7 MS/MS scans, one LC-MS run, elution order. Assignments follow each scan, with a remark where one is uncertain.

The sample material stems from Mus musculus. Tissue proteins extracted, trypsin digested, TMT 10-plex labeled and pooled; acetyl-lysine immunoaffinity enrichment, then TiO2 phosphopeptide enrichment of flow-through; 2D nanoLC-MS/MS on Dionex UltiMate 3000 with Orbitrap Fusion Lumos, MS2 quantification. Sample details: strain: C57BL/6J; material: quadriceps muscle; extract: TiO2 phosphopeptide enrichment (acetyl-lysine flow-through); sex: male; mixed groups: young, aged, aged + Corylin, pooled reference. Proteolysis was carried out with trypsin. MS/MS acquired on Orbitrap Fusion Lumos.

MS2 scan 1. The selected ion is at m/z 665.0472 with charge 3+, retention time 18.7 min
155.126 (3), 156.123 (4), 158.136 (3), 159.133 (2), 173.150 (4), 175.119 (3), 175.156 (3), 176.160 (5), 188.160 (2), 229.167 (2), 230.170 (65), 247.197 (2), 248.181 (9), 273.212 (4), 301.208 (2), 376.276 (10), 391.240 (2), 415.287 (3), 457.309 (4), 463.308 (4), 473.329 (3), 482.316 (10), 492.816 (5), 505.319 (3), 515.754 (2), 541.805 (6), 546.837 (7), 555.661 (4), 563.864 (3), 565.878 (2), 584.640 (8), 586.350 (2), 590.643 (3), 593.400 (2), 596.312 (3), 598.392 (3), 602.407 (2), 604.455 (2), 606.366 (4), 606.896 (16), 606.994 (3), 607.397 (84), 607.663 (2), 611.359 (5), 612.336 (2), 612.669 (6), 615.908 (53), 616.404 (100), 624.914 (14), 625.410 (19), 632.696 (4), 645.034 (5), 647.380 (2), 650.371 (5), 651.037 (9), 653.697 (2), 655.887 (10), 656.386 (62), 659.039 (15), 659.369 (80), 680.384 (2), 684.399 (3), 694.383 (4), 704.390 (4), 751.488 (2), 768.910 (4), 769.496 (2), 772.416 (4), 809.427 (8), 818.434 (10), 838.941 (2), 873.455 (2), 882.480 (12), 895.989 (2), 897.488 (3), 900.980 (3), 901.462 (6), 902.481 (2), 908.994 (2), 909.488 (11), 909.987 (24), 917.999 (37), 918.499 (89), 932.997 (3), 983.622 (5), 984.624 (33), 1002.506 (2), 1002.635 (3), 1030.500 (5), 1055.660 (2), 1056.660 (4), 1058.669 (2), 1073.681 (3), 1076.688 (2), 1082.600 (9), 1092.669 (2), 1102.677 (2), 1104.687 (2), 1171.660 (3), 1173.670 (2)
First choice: (tmt)-AREGEEEK(tmt)TEK(tmt) [secure]
Neutral mass: 1992.120 Da
Peak annotations:
230.170 cleaved tag
273.212 a_1
301.208 b_1
376.276 y_1
457.309 b_2
482.316 y_4++
505.319 y_2
515.754 b_7++
546.837 y_5++
586.350 b_3
606.366 y_3
611.359 y_6++
659.039 parent-H2O+++
659.369 parent-NH3+++
694.383 b_8++
704.390 y_8++
768.910 y_9++
772.416 b_5
809.427 b_10++
901.462 b_6
1002.506 a_7
1030.500 b_7
1092.669 y_5

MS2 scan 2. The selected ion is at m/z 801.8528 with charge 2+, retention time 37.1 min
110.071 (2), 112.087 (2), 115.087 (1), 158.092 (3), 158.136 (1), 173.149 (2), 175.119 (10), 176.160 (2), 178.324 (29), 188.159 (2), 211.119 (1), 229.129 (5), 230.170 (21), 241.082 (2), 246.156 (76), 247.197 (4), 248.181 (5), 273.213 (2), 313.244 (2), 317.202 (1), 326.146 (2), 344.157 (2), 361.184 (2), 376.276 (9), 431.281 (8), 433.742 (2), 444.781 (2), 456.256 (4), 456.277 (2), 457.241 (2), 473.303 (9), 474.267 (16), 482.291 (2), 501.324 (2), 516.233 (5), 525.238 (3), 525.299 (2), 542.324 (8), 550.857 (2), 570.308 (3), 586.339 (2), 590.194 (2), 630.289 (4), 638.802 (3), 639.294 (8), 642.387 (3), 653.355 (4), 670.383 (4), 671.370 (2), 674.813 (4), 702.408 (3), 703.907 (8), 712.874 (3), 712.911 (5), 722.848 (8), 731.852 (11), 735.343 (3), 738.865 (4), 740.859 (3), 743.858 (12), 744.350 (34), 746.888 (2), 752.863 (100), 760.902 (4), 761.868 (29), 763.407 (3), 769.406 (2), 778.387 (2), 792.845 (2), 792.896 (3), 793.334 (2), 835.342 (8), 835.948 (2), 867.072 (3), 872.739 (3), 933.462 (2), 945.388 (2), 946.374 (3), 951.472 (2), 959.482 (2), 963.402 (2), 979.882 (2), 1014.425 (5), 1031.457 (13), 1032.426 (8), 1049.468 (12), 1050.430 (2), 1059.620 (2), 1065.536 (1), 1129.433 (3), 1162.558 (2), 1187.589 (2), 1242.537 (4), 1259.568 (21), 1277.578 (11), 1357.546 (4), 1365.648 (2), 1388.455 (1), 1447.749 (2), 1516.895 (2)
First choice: (tmt)-SRS(ph)QPC(mmts)DLDAR [secure]
Neutral mass: 1601.691 Da
Peak annotations:
112.087 immonium R-NH3
158.092 y_1-NH3
175.119 y_1
229.129 y_2-NH3
230.170 cleaved tag
246.156 y_2
317.202 b_1
344.157 y_3-NH3
361.184 y_3
456.256 y_4-H2O
456.277 b_2-NH3
457.241 y_4-NH3
473.303 b_2
474.267 y_4
516.233 b_7-H3PO4++
542.324 b_3-H3PO4
590.194 internal PC(mmts)DLD
630.289 b_9-H3PO4++
670.383 b_4-H3PO4
752.863 parent-H3PO4++
792.845 parent-H2O++
793.334 parent-NH3++
835.342 y_7
945.388 y_8-H2O
946.374 y_8-NH3
963.402 y_8
1031.457 b_7-H3PO4
1032.426 y_9-H3PO4
1129.433 b_7
1259.568 b_9-H3PO4
1357.546 b_9

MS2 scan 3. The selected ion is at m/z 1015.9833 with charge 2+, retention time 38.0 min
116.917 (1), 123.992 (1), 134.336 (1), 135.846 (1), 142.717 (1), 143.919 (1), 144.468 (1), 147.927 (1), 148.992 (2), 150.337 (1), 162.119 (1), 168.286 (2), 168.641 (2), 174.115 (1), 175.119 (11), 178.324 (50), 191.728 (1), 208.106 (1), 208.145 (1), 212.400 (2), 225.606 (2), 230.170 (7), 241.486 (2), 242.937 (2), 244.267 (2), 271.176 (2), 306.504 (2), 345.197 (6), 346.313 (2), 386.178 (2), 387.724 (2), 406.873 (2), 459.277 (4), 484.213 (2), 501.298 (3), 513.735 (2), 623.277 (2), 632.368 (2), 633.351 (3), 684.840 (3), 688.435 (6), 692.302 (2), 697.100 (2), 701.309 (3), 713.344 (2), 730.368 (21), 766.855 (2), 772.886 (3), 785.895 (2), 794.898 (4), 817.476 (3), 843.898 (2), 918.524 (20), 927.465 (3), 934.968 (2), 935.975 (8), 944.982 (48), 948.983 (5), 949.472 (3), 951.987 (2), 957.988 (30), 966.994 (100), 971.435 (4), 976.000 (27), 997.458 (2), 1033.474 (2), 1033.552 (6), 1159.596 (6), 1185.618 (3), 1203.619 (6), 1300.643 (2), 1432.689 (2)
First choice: (tmt)-DRGGDTS(ph)DTESSIIIR [favoured]; (tmt)-DRGGDT(ph)SDTESSIIIR [outside chance]
Neutral mass: 2029.952 Da
Peak annotations for the leading candidate:
175.119 y_1
230.170 cleaved tag
271.176 y_2-NH3
345.197 b_1
386.178 internal RGGD
501.298 b_2
623.277 b_10-H3PO4++
688.435 y_6
713.344 b_5-NH3
730.368 b_5
766.855 b_13-H3PO4++
794.898 y_15-H3PO4++
817.476 y_7
918.524 y_8
966.994 parent-H3PO4++
1033.552 y_9
1203.619 y_11-H3PO4
1432.689 y_14-H3PO4

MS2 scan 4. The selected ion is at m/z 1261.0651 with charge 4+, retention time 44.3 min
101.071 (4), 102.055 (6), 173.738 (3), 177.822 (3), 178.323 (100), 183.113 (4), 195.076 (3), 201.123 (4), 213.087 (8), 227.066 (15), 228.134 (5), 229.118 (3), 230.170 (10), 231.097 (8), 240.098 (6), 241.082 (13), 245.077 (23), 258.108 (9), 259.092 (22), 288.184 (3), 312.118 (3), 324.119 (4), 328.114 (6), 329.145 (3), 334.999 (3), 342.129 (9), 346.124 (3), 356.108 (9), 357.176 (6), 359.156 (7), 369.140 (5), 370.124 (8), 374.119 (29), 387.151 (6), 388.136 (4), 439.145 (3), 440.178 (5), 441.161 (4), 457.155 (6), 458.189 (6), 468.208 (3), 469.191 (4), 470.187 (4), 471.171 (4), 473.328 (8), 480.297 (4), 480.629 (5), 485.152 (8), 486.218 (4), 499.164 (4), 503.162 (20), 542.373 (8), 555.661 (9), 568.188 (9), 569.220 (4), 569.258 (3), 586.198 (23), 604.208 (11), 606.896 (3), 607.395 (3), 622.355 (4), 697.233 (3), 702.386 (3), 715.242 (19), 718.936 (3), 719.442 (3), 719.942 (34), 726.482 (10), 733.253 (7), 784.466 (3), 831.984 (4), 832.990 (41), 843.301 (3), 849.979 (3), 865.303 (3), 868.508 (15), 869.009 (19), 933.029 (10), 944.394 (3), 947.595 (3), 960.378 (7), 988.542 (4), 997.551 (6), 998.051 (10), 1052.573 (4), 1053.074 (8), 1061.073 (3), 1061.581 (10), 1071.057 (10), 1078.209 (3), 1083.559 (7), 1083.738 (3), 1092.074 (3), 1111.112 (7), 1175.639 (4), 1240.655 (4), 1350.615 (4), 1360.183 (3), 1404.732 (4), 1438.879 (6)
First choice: (ac)-SDEETEQVEEQY(ph)EEEEEAQEEEVQEEAPEPEEK(tmt)PRPK(tmt) [probable]
Neutral mass: 5040.231 Da
Peak annotations:
101.071 immonium Q
102.055 a_1
201.123 internal VE-CO
213.087 internal ET-H2O
227.066 b_2-H2O
228.134 internal QV
229.118 internal VE
230.170 cleaved tag
231.097 internal ET
240.098 internal EQ-H2O
241.082 internal EE-H2O
245.077 b_2
258.108 internal EQ
259.092 internal EE
329.145 internal EAQ
346.124 a_3
356.108 b_3-H2O
357.176 internal EQV
359.156 internal TEQ
369.140 internal EEQ-H2O
370.124 internal EEE-H2O
374.119 b_3
387.151 internal EEQ
388.136 internal EEE
458.189 internal EEAQ
473.328 y_2
480.297 y_8+++
480.629 y_8+++ 13C
485.152 b_4-H2O
486.218 internal EQVE
503.162 b_4
542.373 y_5++
555.661 y_10+++
586.198 b_5-H2O
604.208 b_5
606.896 y_6++
607.395 y_6++ 13C
622.355 y_12+++
715.242 b_6-H2O
719.942 y_8++
726.482 y_4
733.253 b_6
784.466 y_9++
832.990 y_10++
843.301 b_7-H2O
868.508 y_11++
869.009 y_11++ 13C
933.029 y_12++
960.378 b_8
988.542 y_13-H2O++
997.551 y_13++
998.051 y_13++ 13C
1052.573 y_14-H2O++
1053.074 y_14-NH3++
1061.581 y_14++
1083.738 y_5
1111.112 y_15++
1175.639 y_16++
1360.183 y_19-NH3++
1438.879 y_8

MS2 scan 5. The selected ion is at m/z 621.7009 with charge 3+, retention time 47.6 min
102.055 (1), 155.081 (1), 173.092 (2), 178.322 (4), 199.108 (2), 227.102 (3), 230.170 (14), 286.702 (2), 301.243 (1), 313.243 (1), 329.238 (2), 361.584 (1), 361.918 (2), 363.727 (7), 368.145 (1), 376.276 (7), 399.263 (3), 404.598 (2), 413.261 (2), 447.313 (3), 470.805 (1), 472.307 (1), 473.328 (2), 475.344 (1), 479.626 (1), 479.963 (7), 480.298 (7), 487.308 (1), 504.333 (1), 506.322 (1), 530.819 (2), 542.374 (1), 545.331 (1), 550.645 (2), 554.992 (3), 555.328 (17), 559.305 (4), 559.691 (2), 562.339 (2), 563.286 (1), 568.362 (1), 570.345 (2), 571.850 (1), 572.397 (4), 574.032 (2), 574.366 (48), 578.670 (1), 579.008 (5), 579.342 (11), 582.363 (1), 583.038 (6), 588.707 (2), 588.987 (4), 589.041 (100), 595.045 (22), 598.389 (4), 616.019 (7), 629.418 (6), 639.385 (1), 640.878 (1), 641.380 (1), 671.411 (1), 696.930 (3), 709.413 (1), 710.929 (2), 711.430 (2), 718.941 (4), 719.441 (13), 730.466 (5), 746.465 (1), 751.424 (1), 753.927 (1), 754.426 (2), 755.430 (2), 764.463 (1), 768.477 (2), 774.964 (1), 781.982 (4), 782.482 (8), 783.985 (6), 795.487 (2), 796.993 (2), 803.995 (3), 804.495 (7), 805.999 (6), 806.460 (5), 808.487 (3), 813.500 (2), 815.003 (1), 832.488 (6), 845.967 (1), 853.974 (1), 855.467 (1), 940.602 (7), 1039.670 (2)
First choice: (tmt)-VGTT(ph)RVPLTGPVK(tmt) [probable]; (tmt)-VGT(ph)TRVPLTGPVK(tmt) [outside chance]
Neutral mass: 1862.081 Da
Peak annotations for the leading candidate:
230.170 cleaved tag
286.702 y_3++
301.243 a_1
329.238 b_1
363.727 b_5-H3PO4++
376.276 y_1
413.261 b_6-H3PO4++
470.805 y_7++
475.344 y_2
487.308 b_3
570.345 b_4-H3PO4
572.397 y_3
589.041 parent-H3PO4+++
598.389 y_9++
616.019 parent-NH3+++
629.418 y_4
718.941 y_12-H3PO4++
730.466 y_5
940.602 y_7
1039.670 y_8

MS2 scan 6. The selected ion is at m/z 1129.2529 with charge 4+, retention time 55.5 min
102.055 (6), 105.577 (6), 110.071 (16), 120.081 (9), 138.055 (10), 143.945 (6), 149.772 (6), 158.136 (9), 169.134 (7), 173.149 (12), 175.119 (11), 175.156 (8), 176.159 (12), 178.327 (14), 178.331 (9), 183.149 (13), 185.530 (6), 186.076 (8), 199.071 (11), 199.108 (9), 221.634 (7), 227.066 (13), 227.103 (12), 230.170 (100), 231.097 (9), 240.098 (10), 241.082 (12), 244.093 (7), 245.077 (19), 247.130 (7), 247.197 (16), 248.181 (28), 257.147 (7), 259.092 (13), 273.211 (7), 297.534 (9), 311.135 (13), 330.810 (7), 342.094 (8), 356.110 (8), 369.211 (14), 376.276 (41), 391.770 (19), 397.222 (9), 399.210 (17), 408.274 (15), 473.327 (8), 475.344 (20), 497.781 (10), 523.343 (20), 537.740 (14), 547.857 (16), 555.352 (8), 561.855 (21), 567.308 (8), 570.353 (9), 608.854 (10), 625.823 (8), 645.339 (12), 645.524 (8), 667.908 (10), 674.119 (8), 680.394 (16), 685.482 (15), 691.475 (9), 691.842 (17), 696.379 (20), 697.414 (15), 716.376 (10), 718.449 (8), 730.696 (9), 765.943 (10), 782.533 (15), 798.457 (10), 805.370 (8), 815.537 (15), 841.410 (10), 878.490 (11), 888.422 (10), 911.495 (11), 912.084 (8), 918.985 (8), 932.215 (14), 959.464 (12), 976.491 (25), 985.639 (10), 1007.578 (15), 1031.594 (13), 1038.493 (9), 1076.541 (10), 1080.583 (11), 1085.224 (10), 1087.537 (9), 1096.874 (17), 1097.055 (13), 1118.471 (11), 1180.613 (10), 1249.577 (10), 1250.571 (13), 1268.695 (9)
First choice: (tmt)-AEHLGLSGADSDEDPAK(tmt)SASGGDLNGC(mmts)VTT(ph)PNS(ph)PSLHSR [uncertain]; (tmt)-AEHLGLSGADSDEDPAK(tmt)S(ph)ASGGDLNGC(mmts)VTTPNS(ph)PSLHSR [outside chance]; (tmt)-AEHLGLSGADSDEDPAK(tmt)SAS(ph)GGDLNGC(mmts)VTTPNS(ph)PSLHSR [outside chance]; (tmt)-AEHLGLSGADSDEDPAK(tmt)SASGGDLNGC(mmts)VT(ph)TPNS(ph)PSLHSR [outside chance]
Neutral mass: 4512.982 Da
Peak annotations for the leading candidate:
102.055 immonium E
110.071 immonium H
175.119 y_1
230.170 cleaved tag
273.211 a_1
369.211 b_5++
399.210 y_3
497.781 b_8++
537.740 y_9++
567.308 b_3
680.394 b_4
691.842 b_12++
696.379 y_6
976.491 y_9-H3PO4
1076.541 b_17++
1180.613 b_10

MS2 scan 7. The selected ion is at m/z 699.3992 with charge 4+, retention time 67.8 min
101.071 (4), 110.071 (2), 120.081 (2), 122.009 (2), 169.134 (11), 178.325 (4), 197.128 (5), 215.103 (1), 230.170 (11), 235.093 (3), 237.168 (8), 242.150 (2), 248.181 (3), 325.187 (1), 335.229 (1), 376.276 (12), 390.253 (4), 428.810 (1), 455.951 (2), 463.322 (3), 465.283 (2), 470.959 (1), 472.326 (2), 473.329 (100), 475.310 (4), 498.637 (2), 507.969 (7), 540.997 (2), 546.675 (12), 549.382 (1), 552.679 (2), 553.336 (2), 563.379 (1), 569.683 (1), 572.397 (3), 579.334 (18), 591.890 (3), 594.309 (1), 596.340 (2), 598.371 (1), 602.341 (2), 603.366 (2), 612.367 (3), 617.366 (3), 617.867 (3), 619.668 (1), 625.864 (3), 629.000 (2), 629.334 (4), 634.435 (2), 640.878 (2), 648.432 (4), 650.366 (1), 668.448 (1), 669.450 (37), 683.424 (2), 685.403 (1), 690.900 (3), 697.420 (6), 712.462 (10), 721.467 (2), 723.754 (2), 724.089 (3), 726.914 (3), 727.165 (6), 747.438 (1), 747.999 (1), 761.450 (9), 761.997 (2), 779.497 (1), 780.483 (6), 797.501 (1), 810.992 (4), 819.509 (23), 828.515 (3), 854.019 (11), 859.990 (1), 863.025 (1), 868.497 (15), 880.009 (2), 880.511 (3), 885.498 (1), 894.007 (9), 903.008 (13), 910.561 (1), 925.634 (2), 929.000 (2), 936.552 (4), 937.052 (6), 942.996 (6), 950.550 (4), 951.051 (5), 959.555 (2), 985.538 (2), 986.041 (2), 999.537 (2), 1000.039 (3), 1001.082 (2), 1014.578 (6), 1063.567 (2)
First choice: (tmt)-RK(tmt)LS(ph)SIGIQVDC(mmts)IQPVPK(tmt) [favoured]; (tmt)-RK(tmt)LSS(ph)IGIQVDC(mmts)IQPVPK(tmt) [outside chance]
Neutral mass: 2793.568 Da
Peak annotations for the leading candidate:
101.071 immonium Q
169.134 internal PV-CO
197.128 internal PV
215.103 internal VD
230.170 cleaved tag
237.168 y_2++
242.150 internal IQ
325.187 internal QPV
335.229 y_4++
376.276 y_1
428.810 b_3++
463.322 b_4-H3PO4++
465.283 b_8+++
473.329 y_2
507.969 b_9+++
540.997 b_10+++
563.379 b_6-H3PO4++
572.397 y_3
579.334 b_11+++
591.890 b_7-H3PO4++
603.366 b_6-H2O++
612.367 b_6++
629.000 b_12+++
640.878 b_7++
648.432 b_8-H3PO4++
669.450 y_4
697.420 b_8++
712.462 b_9-H3PO4++
761.450 b_9++
761.997 b_10-H3PO4++
780.483 y_5-NH3
797.501 y_5
810.992 b_10++
819.509 b_11-H3PO4++
859.990 b_11-NH3++
868.497 b_11++
894.007 b_12-H3PO4++
925.634 b_4-H3PO4
942.996 b_12++
950.550 b_13-H3PO4++
951.051 b_13-H3PO4++ 13C
999.537 b_13++
1000.039 b_13++ 13C
1014.578 b_14-H3PO4++
1063.567 b_14++